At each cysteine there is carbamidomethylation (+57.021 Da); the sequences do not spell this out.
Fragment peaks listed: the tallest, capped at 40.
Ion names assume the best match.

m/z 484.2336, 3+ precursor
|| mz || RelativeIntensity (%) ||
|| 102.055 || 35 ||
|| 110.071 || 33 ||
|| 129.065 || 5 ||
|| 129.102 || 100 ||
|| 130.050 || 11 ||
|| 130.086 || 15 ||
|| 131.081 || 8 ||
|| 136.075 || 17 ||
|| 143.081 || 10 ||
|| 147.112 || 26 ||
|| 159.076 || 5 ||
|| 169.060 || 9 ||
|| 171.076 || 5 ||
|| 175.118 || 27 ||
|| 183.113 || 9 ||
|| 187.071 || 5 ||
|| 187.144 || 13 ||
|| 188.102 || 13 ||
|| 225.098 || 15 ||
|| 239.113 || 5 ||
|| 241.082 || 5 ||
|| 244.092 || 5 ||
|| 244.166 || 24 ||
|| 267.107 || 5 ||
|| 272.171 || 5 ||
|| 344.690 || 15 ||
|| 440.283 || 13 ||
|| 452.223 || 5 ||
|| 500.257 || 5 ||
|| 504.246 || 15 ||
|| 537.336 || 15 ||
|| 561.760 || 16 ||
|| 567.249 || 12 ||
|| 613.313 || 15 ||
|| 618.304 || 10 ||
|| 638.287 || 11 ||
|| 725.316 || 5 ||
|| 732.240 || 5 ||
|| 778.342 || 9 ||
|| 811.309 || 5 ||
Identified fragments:
175.118,y1
500.257,y4
778.342,y6
504.246,y8^2+
561.760,y9^2+
618.304,y10^2+
188.102,a2
110.071,imm. H
136.075,imm. Y
Proposed peptide: NTIDTKDYSTHR
Confidence: high, 99%
Explained intensity: 26%
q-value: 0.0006
Protein's organism: Homo sapiens
Neutral mass: 1449.679 Da
Stretches of unproven order: N1-T2, T5-K6, D7-Y8, S9-H11

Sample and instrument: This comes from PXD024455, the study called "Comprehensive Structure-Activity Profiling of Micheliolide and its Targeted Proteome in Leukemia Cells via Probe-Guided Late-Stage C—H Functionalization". In terms of species, the sample is from Homo sapiens. The peptides come from proteins digested with trypsin. Instrument and fragmentation method: Q Exactive Plus, HCD.